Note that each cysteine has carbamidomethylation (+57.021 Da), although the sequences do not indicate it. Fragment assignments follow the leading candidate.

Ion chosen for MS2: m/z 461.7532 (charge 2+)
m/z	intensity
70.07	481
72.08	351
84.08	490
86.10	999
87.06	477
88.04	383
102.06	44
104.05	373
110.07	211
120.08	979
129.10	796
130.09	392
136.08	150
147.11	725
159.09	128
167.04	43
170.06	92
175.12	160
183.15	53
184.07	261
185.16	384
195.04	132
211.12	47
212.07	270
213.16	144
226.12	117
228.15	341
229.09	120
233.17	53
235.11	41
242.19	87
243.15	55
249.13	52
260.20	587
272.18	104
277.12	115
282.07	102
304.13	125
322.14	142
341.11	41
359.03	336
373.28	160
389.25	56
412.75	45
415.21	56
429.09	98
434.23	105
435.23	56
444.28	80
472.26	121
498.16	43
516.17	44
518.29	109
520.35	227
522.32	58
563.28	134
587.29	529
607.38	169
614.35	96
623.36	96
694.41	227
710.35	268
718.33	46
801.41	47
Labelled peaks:
84.08 imm K-NH3
86.10 imm L/I
87.06 a1
120.08 imm F
129.10 y1-H2O
130.09 y1-NH3
147.11 y1
212.07 b2-NH3
229.09 b2
242.19 y2-H2O
260.20 y2
304.13 internal SSF-H2O
322.14 internal SSF
373.28 y3
435.23 internal SSFI
520.35 y4
607.38 y5
694.41 y6
Ranked matches:
1. NNSSFILK | secure
PTMs: none | Intensity explained: 51% | Bonds covered: 6 of 7 | Organism: Dreissena polymorpha | Observed mass: 921.492 Da | Order taken from the database: none
Probably mixed in: RAPFDMFENKK (3+), giving b2 228.15, y3 389.25, b4 472.26, y4 518.29, b5 587.29, b6 718.33

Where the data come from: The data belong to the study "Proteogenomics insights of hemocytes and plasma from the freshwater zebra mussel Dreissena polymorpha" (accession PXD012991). Sample origin: Dreissena polymorpha. The proteins underwent trypsin digestion. Run on Q Exactive.